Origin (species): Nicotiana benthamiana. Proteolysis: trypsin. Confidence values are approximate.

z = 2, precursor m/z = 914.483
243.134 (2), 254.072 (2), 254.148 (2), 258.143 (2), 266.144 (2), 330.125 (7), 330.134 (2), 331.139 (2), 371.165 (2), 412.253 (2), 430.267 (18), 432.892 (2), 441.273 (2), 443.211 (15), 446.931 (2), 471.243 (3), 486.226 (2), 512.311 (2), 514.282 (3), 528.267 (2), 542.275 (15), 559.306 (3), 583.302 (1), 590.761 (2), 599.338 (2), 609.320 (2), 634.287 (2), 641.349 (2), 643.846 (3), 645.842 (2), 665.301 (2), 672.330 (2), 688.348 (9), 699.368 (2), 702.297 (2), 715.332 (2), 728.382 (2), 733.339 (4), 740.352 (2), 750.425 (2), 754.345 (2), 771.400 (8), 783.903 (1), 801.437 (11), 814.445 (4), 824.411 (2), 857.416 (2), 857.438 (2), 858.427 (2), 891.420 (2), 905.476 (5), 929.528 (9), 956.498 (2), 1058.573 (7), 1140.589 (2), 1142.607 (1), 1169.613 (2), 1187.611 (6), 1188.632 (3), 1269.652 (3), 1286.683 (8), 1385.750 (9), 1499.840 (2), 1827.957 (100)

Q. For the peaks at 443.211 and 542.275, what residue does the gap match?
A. The gap is 99.064, which matches valine (V), residue mass 99.068.

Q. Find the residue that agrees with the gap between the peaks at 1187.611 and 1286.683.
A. Here the gap is 99.072, a match for valine (V) with its residue mass of 99.068.

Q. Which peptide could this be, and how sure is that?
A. AEELVVEEKLEEPSVK - secure

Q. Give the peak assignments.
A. 1827.957 [parent]; 430.267 [y_4]; 443.211 [b_4]; 542.275 [b_5]; 801.437 [y_7]; 929.528 [y_8]; 688.348 [y_6]; 1385.750 [y_12]; 1286.683 [y_11]; 1058.573 [y_9]; 1187.611 [y_10]; 905.476 [parent-H2O++]; 814.445 [y_14++]; 1269.652 [b_11]; 471.243 [internal EELV]; 643.846 [y_11++]; 559.306 [y_5]; 441.273 [internal ELVV]; 641.349 [b_6]; 1169.613 [y_10-H2O]; 412.253 [y_4-H2O]; 330.134 [b_3]